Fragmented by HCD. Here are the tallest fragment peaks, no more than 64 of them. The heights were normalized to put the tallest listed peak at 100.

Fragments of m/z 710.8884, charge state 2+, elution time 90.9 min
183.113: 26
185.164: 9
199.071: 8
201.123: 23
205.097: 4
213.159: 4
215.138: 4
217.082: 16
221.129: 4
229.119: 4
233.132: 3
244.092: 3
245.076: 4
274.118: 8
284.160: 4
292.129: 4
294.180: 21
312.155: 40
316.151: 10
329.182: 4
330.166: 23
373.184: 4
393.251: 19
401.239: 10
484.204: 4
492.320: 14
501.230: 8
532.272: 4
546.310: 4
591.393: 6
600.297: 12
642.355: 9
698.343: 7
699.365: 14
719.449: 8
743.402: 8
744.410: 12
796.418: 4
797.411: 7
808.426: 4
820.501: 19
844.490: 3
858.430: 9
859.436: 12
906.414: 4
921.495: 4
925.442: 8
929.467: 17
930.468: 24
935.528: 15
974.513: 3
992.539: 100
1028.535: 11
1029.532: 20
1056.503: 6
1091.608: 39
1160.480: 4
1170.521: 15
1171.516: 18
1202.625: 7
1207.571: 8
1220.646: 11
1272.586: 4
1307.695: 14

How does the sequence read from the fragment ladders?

The neutral mass calculated from the precursor m/z 710.8884 and charge 2+ is 1419.762 Da.

y series, read from the C-terminus, starting from water plus a proton (19.018):
y2 294.180: +275.162 = a gap that may be F + K (this step gives no order)
y3 393.251: +99.071 = V
y4 492.320: +99.069 = V
y5 591.393: +99.073 = V
y6 719.449: +128.056 = Q
y7 820.501: +101.052 = T
y8 935.528: +115.027 = D
y9 992.539: +57.011 = G
y10 1091.608: +99.069 = V
y11 1220.646: +129.038 = E
y12 1307.695: +87.049 = S
Gap between the last y ion and the whole peptide (MH+): 113.07 = L/I

With a proton (1.007) as the starting point, the b ladder from the N-terminus reads:
b2 201.123: +200.116 = a gap that may be L/I + S, or T + V (this step gives no order)
b3 330.166: +129.043 = E
b ion 929.467: +599.301 = a gap, not read here
b ion 1028.535: +99.068 = V
Last b ion to MH+ minus water: 374.22 = a gap, not read here

From these steps alone: LSEVGDTQVVV{275.162}. I and L are not distinguished.

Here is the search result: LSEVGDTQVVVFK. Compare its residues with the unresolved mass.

The gap of 275.162 is FK, calculated 275.163.
Whole peptide: calculated 1419.761 Da, measured 1419.762.

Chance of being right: 0.99
Interpreted peaks: 294.180 [y2], 393.251 [y3], 492.320 [y4], 591.393 [y5], 719.449 [y6], 820.501 [y7], 935.528 [y8], 992.539 [y9], 1091.608 [y10], 546.310 [y10²⁺], 1220.646 [y11], 1307.695 [y12], 201.123 [b2], 330.166 [b3], 929.467 [b9], 1028.535 [b10], 974.513 [y9-H2O], 1202.625 [y11-H2O], 183.113 [b2-H2O], 312.155 [b3-H2O], 199.071 [internal-SE-H2O], 217.082 [internal-SE], 229.119 [internal-EV], 316.151 [internal-SEV], 329.182 [internal-TQV]